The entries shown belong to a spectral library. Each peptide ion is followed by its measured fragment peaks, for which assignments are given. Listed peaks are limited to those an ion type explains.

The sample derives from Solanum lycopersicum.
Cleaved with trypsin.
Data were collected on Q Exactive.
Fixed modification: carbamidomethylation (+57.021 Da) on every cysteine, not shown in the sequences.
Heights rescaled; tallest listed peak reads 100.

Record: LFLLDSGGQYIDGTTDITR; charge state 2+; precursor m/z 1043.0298
120.08 (19) "imm. F"
175.12 (11) "y1"
233.17 (50) "a2"
261.16 (100) "b2"
374.25 (59) "b3"
389.25 (17) "y3"
763.39 (71) "y7"
878.42 (52) "y8"
991.50 (40) "y9"
1154.57 (62) "y10"
1483.69 (24) "y14"
1598.74 (66) "y15"
Posterior probability: 99%